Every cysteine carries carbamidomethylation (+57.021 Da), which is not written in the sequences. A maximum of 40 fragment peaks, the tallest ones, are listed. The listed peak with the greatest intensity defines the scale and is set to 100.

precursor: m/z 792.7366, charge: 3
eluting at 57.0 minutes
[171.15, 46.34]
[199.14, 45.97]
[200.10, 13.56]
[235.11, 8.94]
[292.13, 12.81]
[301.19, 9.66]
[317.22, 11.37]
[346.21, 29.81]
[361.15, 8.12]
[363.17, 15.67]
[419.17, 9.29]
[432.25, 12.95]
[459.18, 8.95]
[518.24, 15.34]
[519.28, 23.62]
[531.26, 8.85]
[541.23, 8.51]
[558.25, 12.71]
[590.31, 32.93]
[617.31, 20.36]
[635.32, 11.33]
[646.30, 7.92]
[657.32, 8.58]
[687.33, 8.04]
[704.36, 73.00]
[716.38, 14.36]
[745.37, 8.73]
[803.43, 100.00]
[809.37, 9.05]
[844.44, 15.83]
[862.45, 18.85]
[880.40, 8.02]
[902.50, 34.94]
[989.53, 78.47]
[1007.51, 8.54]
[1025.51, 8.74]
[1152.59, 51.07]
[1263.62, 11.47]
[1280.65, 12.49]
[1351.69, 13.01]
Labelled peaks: 317.22 [y3 +AVK] | 432.25 [y4 +D] | 519.28 [y5 +S] | 590.31 [y6 +A] | 704.36 [y7 +N] | 803.43 [y8 +V] | 902.50 [y9 +V] | 989.53 [y10 +S] | 1152.59 [y11 +Y] | 1280.65 [y12 +Q] | 1351.69 [y13 +A] | 199.14 [b2 +VV] | 346.21 [b3 +F] | 635.32 [b6 +MGT] | 862.45 [b9 +VGA] | 1025.51 [b10 +Y] | 687.33 [y7-NH3] | 1263.62 [y12-NH3] | 617.31 [b6-H2O] | 716.38 [b7-H2O] | 844.44 [b9-H2O] | 1007.51 [b10-H2O] | 171.15 [a2] | 200.10 [internal AQ] | 235.11 [internal AY] | 292.13 [internal QY] | 363.17 [internal YAQ]
Best candidate: VVFMGTVGAYAQYSVVNASDAVK [0.99]
Molecular formula: C107H166N26O33S
Calculated monoisotopic mass: 2375.1831 Da
Bond coverage: 15 of 22
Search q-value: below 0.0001
Measured neutral mass: 2375.188 Da
Residues the ladder does not order: M4-T6, V7-A9, A21-K23

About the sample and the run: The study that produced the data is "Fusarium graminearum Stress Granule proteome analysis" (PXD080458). The specimen is from Fusarium graminearum. Sample details: extract: stress granule-enriched fraction. The sample was digested using trypsin. Spectra were acquired on Q Exactive.